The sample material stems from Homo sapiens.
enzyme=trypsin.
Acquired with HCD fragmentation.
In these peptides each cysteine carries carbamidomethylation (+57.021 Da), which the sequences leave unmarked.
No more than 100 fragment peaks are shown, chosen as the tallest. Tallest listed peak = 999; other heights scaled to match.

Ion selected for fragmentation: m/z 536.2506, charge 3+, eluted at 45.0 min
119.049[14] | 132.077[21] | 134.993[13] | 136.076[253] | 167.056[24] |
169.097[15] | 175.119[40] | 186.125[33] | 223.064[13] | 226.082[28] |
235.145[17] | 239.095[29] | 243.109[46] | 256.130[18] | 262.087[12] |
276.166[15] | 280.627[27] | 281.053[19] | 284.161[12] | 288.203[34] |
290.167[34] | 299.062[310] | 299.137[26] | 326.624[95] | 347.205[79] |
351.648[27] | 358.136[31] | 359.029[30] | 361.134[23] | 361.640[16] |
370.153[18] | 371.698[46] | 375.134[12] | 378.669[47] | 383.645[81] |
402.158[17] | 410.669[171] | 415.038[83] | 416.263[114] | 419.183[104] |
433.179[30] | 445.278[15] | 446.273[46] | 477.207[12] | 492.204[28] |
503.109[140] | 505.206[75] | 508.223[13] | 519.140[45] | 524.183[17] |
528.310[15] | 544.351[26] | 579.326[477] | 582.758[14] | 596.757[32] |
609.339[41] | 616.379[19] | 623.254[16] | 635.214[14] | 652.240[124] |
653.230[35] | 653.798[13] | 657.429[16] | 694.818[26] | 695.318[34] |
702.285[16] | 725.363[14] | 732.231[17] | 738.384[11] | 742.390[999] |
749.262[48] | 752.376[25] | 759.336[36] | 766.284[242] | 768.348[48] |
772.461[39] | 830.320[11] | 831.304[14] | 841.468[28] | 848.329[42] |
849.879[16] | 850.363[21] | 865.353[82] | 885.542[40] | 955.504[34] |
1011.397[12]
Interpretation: NQDFM(ox)NVYYQIR
Probability: 99%
Other candidates: none close
Chemical formula: C71H103N19O22S; Explained intensity: 55%; Bonds covered: 10 of 11; Protein match: Exocyst complex component 7 (EXOC7, Q9UPT5); Species: Homo sapiens
Explained peaks: 136.076 (imm. Y); 175.119 (y1); 226.082 (b2-17); 243.109 (b2); 262.087 (int. M(ox)N); 288.203 (y2); 290.167 (y4^2+); 358.136 (b3); 371.698 (y5^2+); 416.263 (y3); 477.207 (a4); 505.206 (b4); 508.223 (int. FM(ox)NV); 524.183 (int. DFM(ox)N); 579.326 (y4); 635.214 (b5-17); 652.240 (b5); 702.285 (b6-64); 725.363 (y5-17); 742.390 (y5); 749.262 (b6-17); 766.284 (b6); 848.329 (b7-17); 865.353 (b7); 955.504 (y7); 1011.397 (b8-17)